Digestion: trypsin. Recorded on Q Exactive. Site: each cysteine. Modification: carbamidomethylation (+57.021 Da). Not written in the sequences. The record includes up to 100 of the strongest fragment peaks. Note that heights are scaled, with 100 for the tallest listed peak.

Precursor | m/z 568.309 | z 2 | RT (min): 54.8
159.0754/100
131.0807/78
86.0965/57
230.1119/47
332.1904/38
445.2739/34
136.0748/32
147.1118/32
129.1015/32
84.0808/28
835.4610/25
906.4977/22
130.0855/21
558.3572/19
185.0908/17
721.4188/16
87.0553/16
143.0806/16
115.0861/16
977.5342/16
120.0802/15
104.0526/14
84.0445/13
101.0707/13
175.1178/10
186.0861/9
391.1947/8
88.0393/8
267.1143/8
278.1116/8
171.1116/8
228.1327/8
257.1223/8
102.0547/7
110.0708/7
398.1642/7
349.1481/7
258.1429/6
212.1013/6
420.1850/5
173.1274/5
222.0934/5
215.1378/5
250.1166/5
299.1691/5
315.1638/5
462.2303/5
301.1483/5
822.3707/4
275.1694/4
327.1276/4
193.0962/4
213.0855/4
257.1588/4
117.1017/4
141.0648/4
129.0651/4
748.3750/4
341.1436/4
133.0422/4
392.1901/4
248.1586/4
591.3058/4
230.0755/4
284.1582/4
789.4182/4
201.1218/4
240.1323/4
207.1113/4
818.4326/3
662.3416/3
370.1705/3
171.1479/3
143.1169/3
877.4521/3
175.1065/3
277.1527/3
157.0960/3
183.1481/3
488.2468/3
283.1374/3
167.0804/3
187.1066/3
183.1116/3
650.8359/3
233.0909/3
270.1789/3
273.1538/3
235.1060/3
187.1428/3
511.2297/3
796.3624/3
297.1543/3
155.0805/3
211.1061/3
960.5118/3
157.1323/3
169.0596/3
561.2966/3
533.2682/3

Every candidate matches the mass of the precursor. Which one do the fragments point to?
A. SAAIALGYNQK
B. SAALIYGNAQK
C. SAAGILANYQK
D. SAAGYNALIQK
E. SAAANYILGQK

E. Match counts for b and y ions: 6 for A, 6 for B, 6 for C, 7 for D and 12 for E.

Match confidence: firm, 99%
Peak annotations: 84.04 -> Q-NH3 immonium | 84.08 -> K-NH3 immonium | 86.10 -> L/I immonium | 87.06 -> N immonium | 101.07 -> Q immonium | 115.09 -> int(AA-CO) | 129.10 -> y1-H2O | 130.09 -> y1-NH3 | 131.08 -> a2 | 136.07 -> Y immonium | 141.06 -> b2-H2O | 143.08 -> int(AA) | 143.12 -> int(LG-CO) | 147.11 -> y1 | 159.08 -> b2 | 171.11 -> int(LG) | 186.09 -> int(AN) | 212.10 -> b3-H2O | 230.11 -> b3 | 250.12 -> int(NY-CO) | 257.12 -> int(AAN) | 257.16 -> y2-H2O | 258.14 -> y2-NH3 | 273.15 -> a4 | 275.17 -> y2 | 277.15 -> int(YI) | 278.11 -> int(NY) | 283.14 -> b4-H2O | 299.17 -> int(LGQ) | 301.15 -> b4 | 315.16 -> y3-NH3 | 332.19 -> y3 | 349.15 -> int(ANY) | 391.19 -> int(NYI) | 398.16 -> b5-NH3 | 420.19 -> int(AANY) | 445.27 -> y4 | 462.23 -> int(ANYI) | 558.36 -> y5 | 721.42 -> y6 | 818.43 -> y7-NH3 | 835.46 -> y7 | 906.50 -> y8 | 960.51 -> y9-NH3 | 977.53 -> y9